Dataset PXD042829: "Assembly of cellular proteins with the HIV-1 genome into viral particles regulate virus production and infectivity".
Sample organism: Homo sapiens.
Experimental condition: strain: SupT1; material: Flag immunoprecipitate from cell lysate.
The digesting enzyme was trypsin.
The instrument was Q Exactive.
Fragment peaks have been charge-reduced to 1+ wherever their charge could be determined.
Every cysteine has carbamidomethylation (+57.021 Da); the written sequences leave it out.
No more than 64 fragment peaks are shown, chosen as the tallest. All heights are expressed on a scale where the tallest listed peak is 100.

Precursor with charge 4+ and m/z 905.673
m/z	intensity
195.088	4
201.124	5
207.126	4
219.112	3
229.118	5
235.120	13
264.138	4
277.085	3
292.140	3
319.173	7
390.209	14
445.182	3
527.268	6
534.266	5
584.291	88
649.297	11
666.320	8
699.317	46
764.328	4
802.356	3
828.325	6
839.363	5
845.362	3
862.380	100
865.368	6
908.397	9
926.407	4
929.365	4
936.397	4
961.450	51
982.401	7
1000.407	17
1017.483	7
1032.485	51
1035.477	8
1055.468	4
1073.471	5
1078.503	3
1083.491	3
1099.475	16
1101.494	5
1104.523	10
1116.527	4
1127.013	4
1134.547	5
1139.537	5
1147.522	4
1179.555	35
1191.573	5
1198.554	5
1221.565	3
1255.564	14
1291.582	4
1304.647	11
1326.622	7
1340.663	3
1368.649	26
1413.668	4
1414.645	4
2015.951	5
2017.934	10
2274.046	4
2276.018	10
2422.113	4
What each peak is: y3 at 319.17; y4 at 390.21; y5 at 527.27; y5^2 at 264.14; y6 at 584.29; y7 at 699.32; y8 at 862.38; y9 at 961.45; y10 at 1032.49; y11 at 1179.56; y12 at 1326.62; y13 at 1413.67; y22 at 2422.11; b2 at 229.12; b7 at 828.33; b8 at 929.37; b9 at 1000.41; b10 at 1099.48; b11 at 1198.55; b12 at 1255.56; b13 at 1368.65; b21^2 at 1147.52; y8-NH3 at 845.36; b8-CH4SO at 865.37; b9-H2O at 982.40; b10-CH4SO at 1035.48; b11-CH4SO at 1134.55; b13-CH4SO at 1304.65; b21-H2O at 2276.02; a2 at 201.12; HG internal at 195.09; PH-CO internal at 207.13; FA internal at 219.11; PH internal at 235.12; EM(ox) internal at 277.09; PHG internal at 292.14; PHGLE internal at 534.27; PHGLED internal at 649.30
Best hit: VEM(ox)EDAHTAVVGIPHGLEDW(kyn)SFFAVYDGHAGSR
Assignment confidence: highly likely, 85%
Other possibilities: -
Modified residues: oxidation on M3 and oxidation to kynurenine on W20 | Molecular formula: C160H231N43O52S | Intensity explained: 83% | Bonds covered: 19 of 32 | From protein: Protein phosphatase 1B (PPM1B, O75688) | Protein positions: 34-66 | Taxon: Homo sapiens | Stretches of unproven order: V1-E2, M3-H7, P14-W20, G31-R33